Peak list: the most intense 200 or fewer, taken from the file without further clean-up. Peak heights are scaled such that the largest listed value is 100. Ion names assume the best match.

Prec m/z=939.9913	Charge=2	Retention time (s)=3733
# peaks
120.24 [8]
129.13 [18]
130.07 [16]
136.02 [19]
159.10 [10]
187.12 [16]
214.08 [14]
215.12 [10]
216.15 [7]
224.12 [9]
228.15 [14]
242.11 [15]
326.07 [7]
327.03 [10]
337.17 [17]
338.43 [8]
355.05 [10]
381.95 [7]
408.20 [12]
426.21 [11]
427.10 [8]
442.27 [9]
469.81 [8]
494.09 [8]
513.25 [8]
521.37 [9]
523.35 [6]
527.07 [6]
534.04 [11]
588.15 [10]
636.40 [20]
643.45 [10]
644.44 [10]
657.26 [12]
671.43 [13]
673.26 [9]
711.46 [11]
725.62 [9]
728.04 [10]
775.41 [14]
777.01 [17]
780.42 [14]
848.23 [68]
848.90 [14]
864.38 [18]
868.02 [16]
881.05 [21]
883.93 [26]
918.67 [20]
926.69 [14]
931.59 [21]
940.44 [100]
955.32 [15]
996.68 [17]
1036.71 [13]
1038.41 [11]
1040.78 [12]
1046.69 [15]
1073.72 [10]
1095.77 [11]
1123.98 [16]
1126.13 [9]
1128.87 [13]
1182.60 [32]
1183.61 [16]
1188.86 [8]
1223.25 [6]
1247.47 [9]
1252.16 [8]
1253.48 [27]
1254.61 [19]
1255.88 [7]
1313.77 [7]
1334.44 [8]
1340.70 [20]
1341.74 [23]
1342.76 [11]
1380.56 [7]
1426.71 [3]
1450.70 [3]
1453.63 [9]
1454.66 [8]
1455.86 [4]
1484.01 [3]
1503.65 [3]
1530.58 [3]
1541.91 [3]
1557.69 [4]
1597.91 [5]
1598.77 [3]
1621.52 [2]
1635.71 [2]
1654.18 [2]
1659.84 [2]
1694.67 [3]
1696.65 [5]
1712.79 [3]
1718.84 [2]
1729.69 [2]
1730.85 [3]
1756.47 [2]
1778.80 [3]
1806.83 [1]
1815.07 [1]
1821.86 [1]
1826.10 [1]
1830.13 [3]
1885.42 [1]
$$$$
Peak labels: y4 442.27, y6 +HG 636.40, y10 1038.41, y11 +G 1095.77, y12 +S 1182.60, y13 +A 1253.48, y14 +S 1340.70, y15 +L 1453.63, y17 +GS 1597.91, y18 +P 1694.67, y18(2+) 848.23, y19(2+) +A 883.93, b5 426.21, b15 1380.56, y1-H2O 129.13, y2-H2O 228.15, b5-H2O 408.20, b6-H2O 521.37, y12 M+1 1183.61, y13 M+1 1254.61, y15 M+1 1454.66, y17 M+1 1598.77
Peptide candidates:
#1 [Acetyl]-AAPGSLSASGSAMLHGPVVK	0.99
Share of listed intensity explained: 29%
Cleavages seen: 12 of 19
Observed mass: 1877.968 Da
Residues the ladder does not order: G4-S5, S11-L14, P17-K20

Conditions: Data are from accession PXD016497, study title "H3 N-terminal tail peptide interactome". The sample derives from Xenopus laevis. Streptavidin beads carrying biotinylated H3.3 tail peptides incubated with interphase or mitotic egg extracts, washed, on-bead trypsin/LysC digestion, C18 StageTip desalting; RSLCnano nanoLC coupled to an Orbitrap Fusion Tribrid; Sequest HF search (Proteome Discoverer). Cleavage enzyme: trypsin. The experiment used HCD for fragmentation. Expect fragment mass errors of up to 0.5 m/z.